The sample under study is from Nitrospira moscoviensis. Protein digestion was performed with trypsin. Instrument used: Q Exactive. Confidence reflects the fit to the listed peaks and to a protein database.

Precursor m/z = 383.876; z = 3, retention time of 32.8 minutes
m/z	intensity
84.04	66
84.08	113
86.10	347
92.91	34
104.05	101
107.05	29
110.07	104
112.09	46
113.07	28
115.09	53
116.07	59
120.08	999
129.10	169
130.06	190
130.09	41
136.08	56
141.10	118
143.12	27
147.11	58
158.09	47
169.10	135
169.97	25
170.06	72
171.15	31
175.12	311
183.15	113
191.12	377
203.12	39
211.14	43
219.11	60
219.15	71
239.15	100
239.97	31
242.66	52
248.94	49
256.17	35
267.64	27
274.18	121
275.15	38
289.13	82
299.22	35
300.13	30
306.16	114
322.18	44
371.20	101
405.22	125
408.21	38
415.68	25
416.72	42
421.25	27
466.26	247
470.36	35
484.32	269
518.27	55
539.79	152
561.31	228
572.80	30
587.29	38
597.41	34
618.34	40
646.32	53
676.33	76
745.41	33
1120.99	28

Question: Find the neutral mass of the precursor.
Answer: That works out to 1148.606 Da: (m/z − 1.00728) × 3.

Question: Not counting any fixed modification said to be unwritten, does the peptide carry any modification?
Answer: Yes, list deamidation on N5.

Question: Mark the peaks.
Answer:
  120.08 imm F
  191.12 a2
  175.12 y1
  466.26 y8^2
  561.31 y5
  539.79 y9^2
  405.22 y3
  306.16 y2
  371.20 int. VRN[+0.9840]
  104.05 imm M
  289.13 y2-NH3
  676.33 y6
  219.11 b2
  518.27 int. FVRN[+0.9840]
  646.32 b6
  158.09 y1-NH3
  112.09 imm R-NH3
  416.72 y7^2
  408.21 y7-NH3^2
  256.17 int. VR

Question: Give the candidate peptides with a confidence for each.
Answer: AFVRN[+0.9840]GVVMR (very strong, 99%)

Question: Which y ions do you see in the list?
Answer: y1, y2, y3, y5, y6, y7, y8 and y9.

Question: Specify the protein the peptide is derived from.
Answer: Putative Nitrite oxidoreductase, alpha subunit (NITMOv2_4033, A0A0K2GIJ5), residues 79 to 88 (shared; other genes: 4).

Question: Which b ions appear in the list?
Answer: b2 and b6.